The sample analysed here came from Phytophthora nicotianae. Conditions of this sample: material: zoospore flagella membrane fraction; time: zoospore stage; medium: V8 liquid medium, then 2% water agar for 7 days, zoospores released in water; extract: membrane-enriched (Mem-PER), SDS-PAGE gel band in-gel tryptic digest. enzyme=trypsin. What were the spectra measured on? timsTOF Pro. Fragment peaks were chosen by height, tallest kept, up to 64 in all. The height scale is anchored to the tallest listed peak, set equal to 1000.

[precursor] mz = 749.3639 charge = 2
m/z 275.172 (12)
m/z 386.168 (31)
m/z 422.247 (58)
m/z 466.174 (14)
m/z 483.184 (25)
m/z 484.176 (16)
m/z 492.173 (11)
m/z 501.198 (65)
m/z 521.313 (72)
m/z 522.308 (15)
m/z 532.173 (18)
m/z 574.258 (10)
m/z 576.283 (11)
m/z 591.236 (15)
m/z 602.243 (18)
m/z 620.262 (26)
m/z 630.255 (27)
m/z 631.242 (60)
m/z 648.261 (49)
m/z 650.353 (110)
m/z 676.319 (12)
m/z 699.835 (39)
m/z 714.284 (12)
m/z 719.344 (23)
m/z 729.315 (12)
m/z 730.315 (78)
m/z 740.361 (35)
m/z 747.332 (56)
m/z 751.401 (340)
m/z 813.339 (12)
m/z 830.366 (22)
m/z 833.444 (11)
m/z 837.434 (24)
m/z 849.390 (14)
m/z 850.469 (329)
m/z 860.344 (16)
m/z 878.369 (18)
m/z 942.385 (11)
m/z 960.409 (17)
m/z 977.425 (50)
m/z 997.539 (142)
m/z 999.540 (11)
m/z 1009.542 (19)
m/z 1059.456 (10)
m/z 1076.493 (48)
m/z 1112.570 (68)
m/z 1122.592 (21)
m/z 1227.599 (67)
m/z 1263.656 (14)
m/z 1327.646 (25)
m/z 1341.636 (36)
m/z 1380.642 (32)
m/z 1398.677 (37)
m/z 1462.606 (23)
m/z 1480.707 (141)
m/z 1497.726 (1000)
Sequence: VGNDDFVTEVFQK (confident)
Chemical formula: C67H100N16O23
Calculated mass: 1496.7147 Da
Matched intensity: 81%
Order not shown by the fragments: Q12-K13
Matched peaks: 1497.726 parent, 751.401 y6, 850.469 y7, 997.539 y8, 650.353 y5, 730.315 b7-NH3, 521.313 y4, 1112.570 y9, 1227.599 y10, 501.198 b5, 631.242 b6-NH3, 747.332 b7, 977.425 b9, 648.261 b6, 1076.493 b10, 699.835 y12^2+, 1341.636 y11, 740.361 parent-H2O^2+, 1380.642 y12-H2O, 386.168 b4, 630.255 b6-H2O, 483.184 b5-H2O, 830.366 b8-H2O, 729.315 b7-H2O, 275.172 y2, 492.173 internal-NDDF, 833.444 y7-NH3, 1059.456 b10-NH3